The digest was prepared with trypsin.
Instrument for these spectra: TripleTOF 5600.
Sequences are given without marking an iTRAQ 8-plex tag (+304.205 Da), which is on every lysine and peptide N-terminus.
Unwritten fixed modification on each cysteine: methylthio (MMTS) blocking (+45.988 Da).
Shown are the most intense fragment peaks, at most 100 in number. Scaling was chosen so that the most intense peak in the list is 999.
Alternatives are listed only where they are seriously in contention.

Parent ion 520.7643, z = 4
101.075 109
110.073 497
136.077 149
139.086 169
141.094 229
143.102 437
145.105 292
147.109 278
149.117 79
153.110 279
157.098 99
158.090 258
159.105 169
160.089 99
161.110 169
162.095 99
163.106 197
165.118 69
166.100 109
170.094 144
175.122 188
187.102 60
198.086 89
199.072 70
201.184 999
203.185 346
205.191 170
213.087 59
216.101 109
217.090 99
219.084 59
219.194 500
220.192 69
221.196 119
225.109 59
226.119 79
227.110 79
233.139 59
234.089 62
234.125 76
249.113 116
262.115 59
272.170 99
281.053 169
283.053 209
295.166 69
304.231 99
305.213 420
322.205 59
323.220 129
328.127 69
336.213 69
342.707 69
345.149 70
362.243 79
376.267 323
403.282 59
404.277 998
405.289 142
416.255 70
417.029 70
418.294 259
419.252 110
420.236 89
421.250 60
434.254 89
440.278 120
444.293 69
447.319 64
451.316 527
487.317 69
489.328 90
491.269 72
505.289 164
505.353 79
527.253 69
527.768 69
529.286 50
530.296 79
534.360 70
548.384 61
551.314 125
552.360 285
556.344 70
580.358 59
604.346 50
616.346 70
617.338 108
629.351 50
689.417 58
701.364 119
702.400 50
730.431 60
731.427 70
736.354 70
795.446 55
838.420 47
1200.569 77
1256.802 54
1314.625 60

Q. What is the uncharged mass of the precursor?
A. 2079.028 Da; that is (m/z − 1.00728) times 4.

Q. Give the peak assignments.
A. 451.316 y1, 552.360 y2, 689.417 y3, 838.420 y4, 527.253 y6²⁺, 1200.569 y7, 1314.625 y8, 404.277 b1, 551.314 b2, 534.360 y2-H2O, 336.213 y3-H2O²⁺, 487.317 b2-CH4SO, 702.400 b4-CH4SO, 110.073 imm H

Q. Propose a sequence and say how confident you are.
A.
- VM(ox)SQNFTNCHTK: probable, 90%

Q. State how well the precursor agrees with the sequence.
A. Theoretical m/z = 520.7613, thus error = +5.8 ppm.

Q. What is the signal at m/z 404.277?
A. Assignment for m/z 404.277: b1, i.e. the first residue (V), charge 1+.